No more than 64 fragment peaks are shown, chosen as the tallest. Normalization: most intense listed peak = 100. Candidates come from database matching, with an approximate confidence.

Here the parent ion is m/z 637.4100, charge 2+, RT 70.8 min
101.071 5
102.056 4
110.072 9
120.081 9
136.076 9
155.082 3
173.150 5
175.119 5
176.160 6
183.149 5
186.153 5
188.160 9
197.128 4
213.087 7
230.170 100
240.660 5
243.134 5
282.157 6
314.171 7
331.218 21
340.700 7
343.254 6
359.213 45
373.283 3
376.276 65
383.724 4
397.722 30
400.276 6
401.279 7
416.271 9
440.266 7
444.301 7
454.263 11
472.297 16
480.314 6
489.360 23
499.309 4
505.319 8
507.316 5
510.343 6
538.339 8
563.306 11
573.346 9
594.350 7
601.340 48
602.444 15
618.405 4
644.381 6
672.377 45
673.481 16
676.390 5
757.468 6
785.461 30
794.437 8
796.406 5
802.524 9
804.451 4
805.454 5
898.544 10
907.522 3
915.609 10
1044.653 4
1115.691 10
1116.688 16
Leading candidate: [+229.1629]-ELEALLK[+229.1629]
Reliability: very strong, 98%
Lower-ranked matches: none
Modifications: a TMT 6/10/11-plex tag on the N-terminus and a TMT 6/10/11-plex tag on K7; Calculated monoisotopic mass: 1272.8059 Da; Precursor error: -0.3 ppm; Intensity explained: 62%; Cleavages seen: 6 of 6; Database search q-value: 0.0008; Observed mass: 1272.805 Da
Ions assigned: Imm-E = 102.056, whole tag = 230.170, int LE = 243.134, int LEA = 314.171, a1 = 331.218, b1 = 359.213, y1 = 376.276, a2 = 444.301, b2 = 472.297, y2 = 489.360, a3 = 573.346, b3 = 601.340, y3 = 602.444, a4 = 644.381, b4 = 672.377, y4 = 673.481, a5 = 757.468, b5 = 785.461, y5 = 802.524, b6 = 898.544, y6 = 915.609
Apparently also in the isolation window: [+229.1629]-SVM[+15.9949]LQIAATELEK[+229.1629] (3+, m/z 636.37): b2 = 416.271, y2 = 505.319, b3 = 563.306, y3 = 618.405, b4 = 676.390, b5 = 804.451

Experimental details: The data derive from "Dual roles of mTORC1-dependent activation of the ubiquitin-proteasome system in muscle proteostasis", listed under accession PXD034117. Species sampled: Mus musculus. Sample conditions: material: skeletal muscle. For digestion, trypsin was used. Acquired on Q Exactive HF.